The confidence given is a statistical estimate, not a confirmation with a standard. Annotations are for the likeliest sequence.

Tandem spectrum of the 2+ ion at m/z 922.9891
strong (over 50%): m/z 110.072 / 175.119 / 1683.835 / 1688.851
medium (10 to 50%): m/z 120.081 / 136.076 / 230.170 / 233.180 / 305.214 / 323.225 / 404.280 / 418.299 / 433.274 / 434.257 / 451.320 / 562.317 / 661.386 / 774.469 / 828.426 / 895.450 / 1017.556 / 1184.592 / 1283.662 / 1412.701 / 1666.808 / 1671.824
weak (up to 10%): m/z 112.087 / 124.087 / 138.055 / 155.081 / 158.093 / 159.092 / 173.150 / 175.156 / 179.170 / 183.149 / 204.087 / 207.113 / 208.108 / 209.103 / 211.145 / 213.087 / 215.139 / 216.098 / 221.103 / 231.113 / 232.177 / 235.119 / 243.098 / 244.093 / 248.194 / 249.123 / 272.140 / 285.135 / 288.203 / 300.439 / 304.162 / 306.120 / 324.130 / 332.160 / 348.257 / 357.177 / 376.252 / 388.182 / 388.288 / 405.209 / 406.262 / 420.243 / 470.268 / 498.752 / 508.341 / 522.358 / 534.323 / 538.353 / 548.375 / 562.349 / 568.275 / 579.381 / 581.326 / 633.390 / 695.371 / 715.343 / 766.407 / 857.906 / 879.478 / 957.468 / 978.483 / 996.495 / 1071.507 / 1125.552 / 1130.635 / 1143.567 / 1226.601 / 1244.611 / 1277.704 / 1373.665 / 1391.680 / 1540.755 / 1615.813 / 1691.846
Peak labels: 175.12 = y1, 304.16 = y2, 405.21 = y3, 568.28 = y4, 715.34 = y5, 828.43 = y6, 957.47 = y7, 1071.51 = y8, 1184.59 = y9, 1283.66 = y10, 1412.70 = y11, 433.27 = b1, 562.32 = b2, 661.39 = b3, 774.47 = b4, 1017.56 = b6, 1130.64 = b7, 1277.70 = b8, 158.09 = y1-NH3, 388.18 = y3-NH3, 534.32 = a2, 633.39 = a3, 357.18 = internal INE, 112.09 = imm. R-NH3, 120.08 = imm. F, 136.08 = imm. Y, 305.21 = cleaved tag
Rank 1: [TMTpro]-QEVINELFYTER (99%)
Calculated monoisotopic mass: 1843.9641 Da
Precursor mass error: -0.2 ppm
Bond coverage: 11 of 11
From protein: Rho guanine nucleotide exchange factor 12 (ARHGEF12, Q9NZN5)
Position in protein: 789-800
Organism: Homo sapiens

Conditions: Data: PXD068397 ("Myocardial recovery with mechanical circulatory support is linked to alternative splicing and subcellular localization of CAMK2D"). Taxonomy: Homo sapiens. The peptides come from proteins digested with trypsin. Acquisition was done on Q Exactive HF-X. The peak lists were processed by MaxQuant, which moves fragments of known charge to their 1+ m/z.